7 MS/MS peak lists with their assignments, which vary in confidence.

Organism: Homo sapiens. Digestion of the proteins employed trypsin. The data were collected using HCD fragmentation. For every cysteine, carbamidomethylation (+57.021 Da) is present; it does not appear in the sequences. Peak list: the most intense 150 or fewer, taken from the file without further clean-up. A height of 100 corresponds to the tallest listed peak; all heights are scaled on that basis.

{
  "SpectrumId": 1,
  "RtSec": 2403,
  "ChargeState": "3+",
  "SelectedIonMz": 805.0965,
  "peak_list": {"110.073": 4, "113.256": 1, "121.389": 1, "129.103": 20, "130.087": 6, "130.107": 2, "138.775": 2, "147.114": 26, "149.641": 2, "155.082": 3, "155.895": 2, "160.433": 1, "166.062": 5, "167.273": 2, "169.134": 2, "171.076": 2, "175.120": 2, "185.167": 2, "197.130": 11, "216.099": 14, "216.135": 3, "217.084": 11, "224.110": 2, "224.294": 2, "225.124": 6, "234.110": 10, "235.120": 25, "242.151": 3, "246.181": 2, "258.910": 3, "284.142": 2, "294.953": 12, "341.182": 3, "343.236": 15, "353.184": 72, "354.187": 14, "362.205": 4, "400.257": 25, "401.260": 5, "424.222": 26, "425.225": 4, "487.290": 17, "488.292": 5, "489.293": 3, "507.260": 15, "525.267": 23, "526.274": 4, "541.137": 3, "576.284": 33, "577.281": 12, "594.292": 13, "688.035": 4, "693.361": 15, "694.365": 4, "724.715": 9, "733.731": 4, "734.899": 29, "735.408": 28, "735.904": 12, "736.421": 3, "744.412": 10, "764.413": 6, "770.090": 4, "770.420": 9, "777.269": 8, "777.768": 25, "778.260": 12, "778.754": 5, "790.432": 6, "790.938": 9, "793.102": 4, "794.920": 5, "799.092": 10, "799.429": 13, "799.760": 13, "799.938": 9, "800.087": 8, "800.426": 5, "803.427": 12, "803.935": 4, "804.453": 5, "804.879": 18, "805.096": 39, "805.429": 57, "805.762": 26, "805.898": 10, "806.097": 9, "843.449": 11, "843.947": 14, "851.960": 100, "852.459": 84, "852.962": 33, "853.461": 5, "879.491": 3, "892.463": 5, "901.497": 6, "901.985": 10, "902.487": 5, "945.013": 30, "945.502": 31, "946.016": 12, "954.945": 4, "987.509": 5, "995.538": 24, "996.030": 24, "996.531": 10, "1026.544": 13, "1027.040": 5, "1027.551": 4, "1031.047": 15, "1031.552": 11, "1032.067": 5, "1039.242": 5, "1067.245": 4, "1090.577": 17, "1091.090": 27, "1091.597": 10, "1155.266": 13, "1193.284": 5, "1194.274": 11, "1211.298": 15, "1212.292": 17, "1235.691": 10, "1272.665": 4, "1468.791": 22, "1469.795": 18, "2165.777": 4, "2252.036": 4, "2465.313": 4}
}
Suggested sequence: (pyro)-QLQATSVPHPVSRPLNNTQKSK
Reliability: high, 90%
Close rivals: nothing close
Modified residues: cyclisation to pyroglutamate on the N-terminus
Formula: C104H173N33O33
Protein: Aurora kinase A (AURKA, O14965)
Ions assigned: 147.114: y1, 803.427: y14^2, 851.960: y15^2, 901.497: y16^2, 945.013: y17^2, 995.538: y18^2, 1031.047: y19^2, 225.124: b2, 353.184: b3, 424.222: b4, 525.267: b5, 1026.544: b19^2, 1090.577: b20^2, 129.103: y1-18, 130.087: y1-17, 216.135: y2-18, 794.920: y14-17^2, 843.449: y15-17^2, 507.260: b5-18, 594.292: b6-18, 693.361: b7-18, 197.130: a2, 799.092: prec-18^3, 805.096: prec^3, 216.099: int(NT), 235.120: int(PH), 242.151: int(LQ), 110.073: H immonium, 130.107: y1-18+i, 354.187: b3+i, 425.225: b4+i, 526.274: b5+i, 694.365: b7-18+i, 799.429: prec-18^3+i, 799.760: prec-18^3+2i, 803.935: y14^2+i, 805.429: prec^3+i, 805.762: prec^3+2i, 806.097: prec^3+3i, 843.947: y15-17^2+i, 852.459: y15^2+i, 852.962: y15^2+2i, 853.461: y15^2+3i, 1027.040: b19^2+i, 1031.552: y19^2+i

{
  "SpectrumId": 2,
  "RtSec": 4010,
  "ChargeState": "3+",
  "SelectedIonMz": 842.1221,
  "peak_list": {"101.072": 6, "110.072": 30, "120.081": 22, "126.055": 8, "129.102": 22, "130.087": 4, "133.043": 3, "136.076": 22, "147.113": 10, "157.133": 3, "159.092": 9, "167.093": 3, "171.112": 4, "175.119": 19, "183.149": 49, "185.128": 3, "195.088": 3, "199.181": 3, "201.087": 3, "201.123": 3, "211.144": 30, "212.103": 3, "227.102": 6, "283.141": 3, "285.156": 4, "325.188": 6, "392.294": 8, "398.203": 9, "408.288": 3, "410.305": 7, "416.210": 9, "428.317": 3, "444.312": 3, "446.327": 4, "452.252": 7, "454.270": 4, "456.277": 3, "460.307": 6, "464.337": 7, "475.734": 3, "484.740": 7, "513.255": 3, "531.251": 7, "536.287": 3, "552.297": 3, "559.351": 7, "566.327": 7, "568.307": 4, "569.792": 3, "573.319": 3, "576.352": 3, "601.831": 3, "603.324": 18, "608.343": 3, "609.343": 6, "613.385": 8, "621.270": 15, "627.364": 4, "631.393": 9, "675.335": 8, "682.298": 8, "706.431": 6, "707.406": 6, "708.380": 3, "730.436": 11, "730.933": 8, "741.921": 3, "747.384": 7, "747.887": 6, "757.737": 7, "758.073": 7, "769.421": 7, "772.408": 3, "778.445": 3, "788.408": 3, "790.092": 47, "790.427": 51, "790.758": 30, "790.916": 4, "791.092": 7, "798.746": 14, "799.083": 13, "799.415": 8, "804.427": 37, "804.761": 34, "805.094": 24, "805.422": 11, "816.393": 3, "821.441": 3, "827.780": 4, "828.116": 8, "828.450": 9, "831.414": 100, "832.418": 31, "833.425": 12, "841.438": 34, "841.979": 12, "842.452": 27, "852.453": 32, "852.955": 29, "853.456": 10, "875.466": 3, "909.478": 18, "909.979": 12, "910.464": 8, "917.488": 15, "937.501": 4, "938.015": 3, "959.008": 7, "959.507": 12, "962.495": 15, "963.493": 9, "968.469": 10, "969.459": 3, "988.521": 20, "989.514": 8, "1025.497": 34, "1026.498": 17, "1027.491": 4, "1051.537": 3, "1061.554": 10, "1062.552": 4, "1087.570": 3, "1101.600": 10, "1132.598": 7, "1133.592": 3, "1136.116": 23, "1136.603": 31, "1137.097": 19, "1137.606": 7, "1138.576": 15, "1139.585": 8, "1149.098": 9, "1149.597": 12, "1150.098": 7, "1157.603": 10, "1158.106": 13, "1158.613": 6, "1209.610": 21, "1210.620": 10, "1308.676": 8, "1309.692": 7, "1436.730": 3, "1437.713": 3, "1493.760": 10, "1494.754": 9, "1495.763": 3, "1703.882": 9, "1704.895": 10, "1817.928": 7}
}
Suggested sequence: (carb)-LPPEKVNPLGGAVALGHPLGCTGAR
Reliability: very high, 98%
Close rivals: nothing close
Modified residues: carbamylation on the N-terminus
Formula: C110H182N34O32S
Protein: 3-ketoacyl-CoA thiolase, peroxisomal (ACAA1, P09110)
Ions assigned: 175.119: y1, 621.270: y6, 831.414: y8, 416.210: y8^2, 968.469: y9, 484.740: y9^2, 1025.497: y10, 513.255: y10^2, 1138.576: y11, 569.792: y11^2, 1209.610: y12, 1308.676: y13, 1436.730: y15, 1493.760: y16, 747.384: y16^2, 1703.882: y18, 852.453: y18^2, 1817.928: y19, 909.478: y19^2, 959.008: y20^2, 1087.570: y22^2, 1136.116: y23^2, 757.737: y23^3, 790.092: y24^3, 608.343: b5, 707.406: b6, 821.441: b7, 573.319: b11^2, 475.734: y9-18^2, 804.427: b7-17, 536.287: b10-17^2, 741.921: b15-17^2, 129.102: a1, 157.133: int(AL-28), 167.093: int(GH-28), 171.112: int(LG), 183.149: int(PL-28), 185.128: int(AL), 195.088: int(GH), 211.144: int(PL), 212.103: int(NP), 227.102: int(PE), 285.156: int(GGAV), 325.188: int(NPL), 452.252: int(PPEK), 568.307: int(PEKVN), 110.072: H immonium, 133.043: C(cam) immonium, 747.887: y16^2+i, 758.073: y23^3+i, 790.427: y24^3+i, 790.758: y24^3+2i, 791.092: y24^3+3i, 832.418: y8+i, 833.425: y8+2i, 852.955: y18^2+i, 853.456: y18^2+2i, 909.979: y19^2+i, 959.507: y20^2+i, 1026.498: y10+i, 1139.585: y11+i, 1210.620: y12+i, 1494.754: y16+i, 1495.763: y16+2i, 1704.895: y18+i

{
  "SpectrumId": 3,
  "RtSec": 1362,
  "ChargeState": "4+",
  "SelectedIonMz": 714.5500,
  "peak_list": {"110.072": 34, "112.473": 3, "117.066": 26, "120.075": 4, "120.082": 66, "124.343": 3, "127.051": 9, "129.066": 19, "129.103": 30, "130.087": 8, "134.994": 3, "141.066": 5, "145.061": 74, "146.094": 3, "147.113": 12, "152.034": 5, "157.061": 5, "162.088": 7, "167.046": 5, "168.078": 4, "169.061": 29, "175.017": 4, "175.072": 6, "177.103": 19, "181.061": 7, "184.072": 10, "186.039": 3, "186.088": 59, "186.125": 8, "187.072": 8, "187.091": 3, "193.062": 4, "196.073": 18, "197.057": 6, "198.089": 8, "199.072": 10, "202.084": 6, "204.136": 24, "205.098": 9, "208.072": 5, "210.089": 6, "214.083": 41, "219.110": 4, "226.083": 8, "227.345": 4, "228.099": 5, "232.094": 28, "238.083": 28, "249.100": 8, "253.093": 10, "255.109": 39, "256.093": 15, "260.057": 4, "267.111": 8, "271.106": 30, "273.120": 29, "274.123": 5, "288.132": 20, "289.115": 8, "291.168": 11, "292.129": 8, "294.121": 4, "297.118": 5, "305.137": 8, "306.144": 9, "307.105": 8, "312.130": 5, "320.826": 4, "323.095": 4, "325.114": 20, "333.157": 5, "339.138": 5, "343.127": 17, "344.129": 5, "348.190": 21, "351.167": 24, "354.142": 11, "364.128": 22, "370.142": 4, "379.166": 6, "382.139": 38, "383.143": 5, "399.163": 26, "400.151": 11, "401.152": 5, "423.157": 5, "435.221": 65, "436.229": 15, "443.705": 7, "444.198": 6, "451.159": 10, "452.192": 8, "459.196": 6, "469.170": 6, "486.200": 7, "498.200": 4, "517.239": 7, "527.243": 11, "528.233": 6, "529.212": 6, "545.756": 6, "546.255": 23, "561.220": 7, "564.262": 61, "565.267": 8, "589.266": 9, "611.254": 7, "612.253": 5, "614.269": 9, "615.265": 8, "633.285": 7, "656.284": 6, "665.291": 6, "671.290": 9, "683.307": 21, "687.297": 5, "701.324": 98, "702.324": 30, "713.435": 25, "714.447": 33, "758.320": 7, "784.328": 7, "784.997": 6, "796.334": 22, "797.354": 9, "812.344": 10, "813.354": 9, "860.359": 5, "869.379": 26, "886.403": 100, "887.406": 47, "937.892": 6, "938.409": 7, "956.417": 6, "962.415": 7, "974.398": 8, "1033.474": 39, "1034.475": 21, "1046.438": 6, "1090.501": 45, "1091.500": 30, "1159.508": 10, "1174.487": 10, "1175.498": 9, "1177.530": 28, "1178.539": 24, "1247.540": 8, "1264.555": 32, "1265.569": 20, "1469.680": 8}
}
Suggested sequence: SGSGQSSGFGQ(deam)HGSGSGQSSGFGQHESGSGK
Reliability: low, 60%
Close rivals: SGSGQSSGFGQHGSGSGQSSGFGQHESGSGK picked at isotope +1 [very low, 20%]
Ions assigned, taking the likeliest candidate: 147.113: y1, 204.136: y2, 291.168: y3, 348.190: y4, 435.221: y5, 564.262: y6, 701.324: y7, 351.167: y7^2, 886.403: y9, 443.705: y9^2, 1033.474: y10, 517.239: y10^2, 1090.501: y11, 545.756: y11^2, 1177.530: y12, 589.266: y12^2, 1264.555: y13, 797.354: y17^2, 869.379: y19^2, 937.892: y20^2, 145.061: b2, 232.094: b3, 289.115: b4, 796.334: b18^2, 129.103: y1-18, 130.087: y1-17, 186.125: y2-18, 546.255: y6-18, 683.307: y7-18, 812.344: y8-17, 1159.508: y12-18, 1247.540: y13-17, 860.359: y19-18^2, 127.051: b2-18, 214.083: b3-18, 271.106: b4-18, 399.163: b5-18, 400.151: b5-17, 486.200: b6-18, 117.066: a2, 157.061: int(SS-18), 175.072: int(SS), 177.103: int(GF-28), 184.072: int(GSG-18), 186.088: int(GQ), 187.072: int(GQ(deam)), 202.084: int(GSG), 205.098: int(GF), 255.109: int(SGQ-18), 267.111: int(Q(deam)H), 273.120: int(SGQ), 292.129: int(SGF), 333.157: int(FGQ), 354.142: int(HES), 379.166: int(SSGF), 452.192: int(GQHE), 110.072: H immonium, 120.082: F immonium, 187.091: int(GQ)+i, 274.123: int(SGQ)+i, 401.152: b5-17+i, 436.229: y5+i, 565.267: y6+i, 702.324: y7+i, 813.354: y8-17+i, 887.406: y9+i, 1034.475: y10+i, 1091.500: y11+i, 1178.539: y12+i

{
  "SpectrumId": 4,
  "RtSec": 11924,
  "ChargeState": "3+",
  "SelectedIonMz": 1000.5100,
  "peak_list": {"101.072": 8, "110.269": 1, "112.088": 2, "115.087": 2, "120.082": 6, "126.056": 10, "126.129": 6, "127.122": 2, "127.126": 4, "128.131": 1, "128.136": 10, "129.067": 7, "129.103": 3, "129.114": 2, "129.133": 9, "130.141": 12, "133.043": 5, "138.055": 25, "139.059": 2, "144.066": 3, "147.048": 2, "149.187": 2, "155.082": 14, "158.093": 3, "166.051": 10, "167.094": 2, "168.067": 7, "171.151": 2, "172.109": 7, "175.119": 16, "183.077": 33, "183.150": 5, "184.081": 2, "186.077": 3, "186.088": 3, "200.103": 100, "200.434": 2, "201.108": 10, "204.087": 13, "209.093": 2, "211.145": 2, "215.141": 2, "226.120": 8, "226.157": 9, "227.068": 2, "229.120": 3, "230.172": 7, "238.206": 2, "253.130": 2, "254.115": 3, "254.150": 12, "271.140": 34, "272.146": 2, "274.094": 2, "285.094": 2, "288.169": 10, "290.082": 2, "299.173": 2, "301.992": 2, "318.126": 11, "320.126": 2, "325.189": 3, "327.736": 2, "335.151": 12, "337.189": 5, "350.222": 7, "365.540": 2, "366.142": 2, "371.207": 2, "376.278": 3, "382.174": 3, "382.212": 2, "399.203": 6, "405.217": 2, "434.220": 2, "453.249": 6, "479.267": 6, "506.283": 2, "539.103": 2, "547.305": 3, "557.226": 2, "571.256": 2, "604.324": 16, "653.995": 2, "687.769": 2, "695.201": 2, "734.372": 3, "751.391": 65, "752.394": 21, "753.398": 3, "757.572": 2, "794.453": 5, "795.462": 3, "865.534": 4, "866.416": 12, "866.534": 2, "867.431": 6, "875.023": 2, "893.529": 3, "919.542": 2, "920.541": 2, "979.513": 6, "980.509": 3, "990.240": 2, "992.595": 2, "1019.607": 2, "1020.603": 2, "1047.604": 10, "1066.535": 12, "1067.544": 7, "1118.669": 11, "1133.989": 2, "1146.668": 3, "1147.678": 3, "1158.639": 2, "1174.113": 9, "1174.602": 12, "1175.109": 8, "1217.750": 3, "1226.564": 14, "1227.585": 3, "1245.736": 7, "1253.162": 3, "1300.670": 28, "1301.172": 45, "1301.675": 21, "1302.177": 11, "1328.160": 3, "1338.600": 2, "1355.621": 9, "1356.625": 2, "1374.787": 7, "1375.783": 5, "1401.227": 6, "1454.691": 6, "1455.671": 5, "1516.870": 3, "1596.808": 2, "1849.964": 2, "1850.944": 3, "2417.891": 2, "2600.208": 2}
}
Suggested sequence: AQAQPGVPLRELGQVVECSLDFGLVCR picked at isotope +1
Reliability: high, 85%
Close rivals: nothing close
Modified residues: only the fixed ones
Formula: C129H212N38O40S2
Protein: Mucin-5B (MUC5B, Q9HC84)
Ions assigned: 175.119: y1, 335.151: y2, 434.220: y3, 547.305: y4, 604.324: y5, 751.391: y6, 866.416: y7, 979.513: y8, 1066.535: y9, 1226.564: y10, 1355.621: y11, 1454.691: y12, 1174.113: y20^2, 1300.670: y23^2, 200.103: b2, 271.140: b3, 399.203: b4, 158.093: y1-17, 318.126: y2-17, 734.372: y6-17, 1338.600: y11-17, 183.077: b2-17, 253.130: b3-18, 254.115: b3-17, 382.174: b4-17, 172.109: a2, 371.207: a4, 155.082: int(PG), 183.150: int(PL-28), 186.088: int(GQ), 211.145: int(PL), 226.120: int(QP), 229.120: int(VE), 254.150: int(PGV), 290.082: int(EC), 299.173: int(LGQ), 320.126: int(DFG), 382.212: int(QPGV), 101.072: Q immonium, 112.088: R-17 immonium, 120.082: F immonium, 129.114: R immonium, 133.043: C(cam) immonium, 184.081: b2-17+i, 201.108: b2+i, 272.146: b3+i, 752.394: y6+i, 753.398: y6+2i, 980.509: y8+i, 1067.544: y9+i, 1301.172: y23^2+i, 1301.675: y23^2+2i, 1302.177: y23^2+3i, 1356.625: y11+i

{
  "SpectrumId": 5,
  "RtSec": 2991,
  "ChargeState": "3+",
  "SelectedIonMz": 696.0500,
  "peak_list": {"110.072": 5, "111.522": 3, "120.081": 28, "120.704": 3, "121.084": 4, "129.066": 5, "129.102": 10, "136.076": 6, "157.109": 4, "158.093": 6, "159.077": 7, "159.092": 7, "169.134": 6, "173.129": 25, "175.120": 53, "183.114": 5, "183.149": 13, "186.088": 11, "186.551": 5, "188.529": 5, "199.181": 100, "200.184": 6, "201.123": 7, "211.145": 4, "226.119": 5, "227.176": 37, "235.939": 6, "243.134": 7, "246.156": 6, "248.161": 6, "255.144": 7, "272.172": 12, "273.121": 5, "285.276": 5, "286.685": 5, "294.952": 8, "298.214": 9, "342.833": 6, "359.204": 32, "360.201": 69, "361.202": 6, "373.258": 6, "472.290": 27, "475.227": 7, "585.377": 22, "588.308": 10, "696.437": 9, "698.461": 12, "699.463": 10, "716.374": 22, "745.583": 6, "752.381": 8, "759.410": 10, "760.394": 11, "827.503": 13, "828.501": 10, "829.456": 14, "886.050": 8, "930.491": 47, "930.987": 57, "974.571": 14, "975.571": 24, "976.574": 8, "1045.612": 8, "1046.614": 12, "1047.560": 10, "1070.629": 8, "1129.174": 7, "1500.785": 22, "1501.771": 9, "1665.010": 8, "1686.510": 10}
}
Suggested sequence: (ac)-ELEKRASGQAFELILSPR
Reliability: very high, 98%
Close rivals: nothing close
Modified residues: acetylation on the N-terminus
Formula: C92H152N26O29
Protein: Stathmin (STMN1, P16949)
Ions assigned: 175.120: y1, 272.172: y2, 359.204: y3, 472.290: y4, 585.377: y5, 698.461: y6, 827.503: y7, 974.571: y8, 1045.612: y9, 157.109: y1-18, 158.093: y1-17, 255.144: y2-17, 273.121: int(SGQ), 120.081: F immonium, 121.084: F immonium+i, 699.463: y6+i, 828.501: y7+i

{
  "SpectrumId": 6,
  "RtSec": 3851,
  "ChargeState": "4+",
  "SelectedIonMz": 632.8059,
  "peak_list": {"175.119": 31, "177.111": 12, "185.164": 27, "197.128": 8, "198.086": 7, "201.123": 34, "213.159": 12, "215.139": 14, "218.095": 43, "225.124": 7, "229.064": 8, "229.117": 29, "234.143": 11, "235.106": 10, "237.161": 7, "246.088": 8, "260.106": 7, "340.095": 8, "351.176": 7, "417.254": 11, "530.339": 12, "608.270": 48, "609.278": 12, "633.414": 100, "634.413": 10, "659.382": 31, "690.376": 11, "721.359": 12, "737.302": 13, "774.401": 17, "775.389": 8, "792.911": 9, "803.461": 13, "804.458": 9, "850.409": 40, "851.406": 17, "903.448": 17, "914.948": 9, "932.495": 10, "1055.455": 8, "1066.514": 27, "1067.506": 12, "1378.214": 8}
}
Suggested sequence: NMQ(deam)DVVEDFKVRYEDEINKR
Reliability: moderate, 80%
Close rivals: N(deam)MQDVVEDFKVRYEDEINKR [very low, 5%]
These differ only in where the modification sits.
Protein: Keratin, type II cytoskeletal 75 (KRT75, O95678)
Ions assigned, taking the likeliest candidate: 175.119: y1, 417.254: y3, 530.339: y4, 659.382: y5, 774.401: y6, 903.448: y7, 1066.514: y8, 246.088: b2, 229.064: b2-17, 218.095: a2

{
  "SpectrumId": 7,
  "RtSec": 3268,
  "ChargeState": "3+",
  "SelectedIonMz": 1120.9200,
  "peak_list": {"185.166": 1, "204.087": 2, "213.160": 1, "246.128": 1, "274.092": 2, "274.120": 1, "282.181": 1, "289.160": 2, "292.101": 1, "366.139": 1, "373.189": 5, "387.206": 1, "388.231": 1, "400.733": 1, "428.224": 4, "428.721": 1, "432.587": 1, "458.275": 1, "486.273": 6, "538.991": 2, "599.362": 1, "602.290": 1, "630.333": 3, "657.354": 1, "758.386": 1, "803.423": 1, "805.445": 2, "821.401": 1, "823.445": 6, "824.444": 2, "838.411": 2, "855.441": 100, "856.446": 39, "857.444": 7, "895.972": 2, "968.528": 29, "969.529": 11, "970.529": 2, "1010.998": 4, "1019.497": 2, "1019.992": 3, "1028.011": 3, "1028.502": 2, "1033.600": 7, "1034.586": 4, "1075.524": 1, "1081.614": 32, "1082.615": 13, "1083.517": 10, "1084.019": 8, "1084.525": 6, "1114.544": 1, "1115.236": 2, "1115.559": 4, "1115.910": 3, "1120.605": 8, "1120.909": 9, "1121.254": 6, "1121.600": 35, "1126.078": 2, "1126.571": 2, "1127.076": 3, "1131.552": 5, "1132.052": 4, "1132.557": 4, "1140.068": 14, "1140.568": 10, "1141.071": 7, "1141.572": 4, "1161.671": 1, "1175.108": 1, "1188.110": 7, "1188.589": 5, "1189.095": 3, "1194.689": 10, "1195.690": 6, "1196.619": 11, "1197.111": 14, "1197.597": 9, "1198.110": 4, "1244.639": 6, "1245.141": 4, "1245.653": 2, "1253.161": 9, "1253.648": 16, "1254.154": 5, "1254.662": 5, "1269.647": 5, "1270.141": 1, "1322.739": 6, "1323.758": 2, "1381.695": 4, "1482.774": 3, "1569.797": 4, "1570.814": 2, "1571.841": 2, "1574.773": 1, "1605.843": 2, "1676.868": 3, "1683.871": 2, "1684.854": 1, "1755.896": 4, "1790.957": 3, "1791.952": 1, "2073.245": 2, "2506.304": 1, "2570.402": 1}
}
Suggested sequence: VICILSHPIKNTNDANSCQIIIPQNQVNR picked at isotope +1
Reliability: high, 85%
Close rivals: nothing close
Modified residues: only the fixed ones
Formula: C142H239N45O45S2
Protein: Rab GDP dissociation inhibitor beta (GDI2, P50395)
Ions assigned: 289.160: y2, 388.231: y3, 630.333: y5, 758.386: y6, 855.441: y7, 428.224: y7^2, 968.528: y8, 1081.614: y9, 1194.689: y10, 1322.739: y11, 1482.774: y12, 1569.797: y13, 1683.871: y14, 213.160: b2, 373.189: b3, 486.273: b4, 599.362: b5, 823.445: b7, 1033.600: b9, 1161.671: b10, 1605.843: b14, 803.423: b14^2, 1676.868: b15, 1790.957: b16, 895.972: b16^2, 1019.497: b18^2, 1083.517: b19^2, 1140.068: b20^2, 1196.619: b21^2, 1253.161: b22^2, 838.411: y7-17, 805.445: b7-18, 1010.998: b18-17^2, 1131.552: b20-17^2, 1188.110: b21-17^2, 1244.639: b22-17^2, 185.166: a2, 246.128: int(IC-28), 274.120: int(IC), 387.206: int(ICI), 824.444: b7+i, 856.446: y7+i, 857.444: y7+2i, 969.529: y8+i, 970.529: y8+2i, 1019.992: b18^2+i, 1082.615: y9+i, 1084.019: b19^2+i, 1084.525: b19^2+2i, 1132.052: b20-17^2+i, 1132.557: b20-17^2+2i, 1140.568: b20^2+i, 1141.071: b20^2+2i, 1141.572: b20^2+3i, 1195.690: y10+i, 1197.111: b21^2+i, 1245.141: b22-17^2+i, 1245.653: b22-17^2+2i, 1570.814: y13+i, 1791.952: b16+i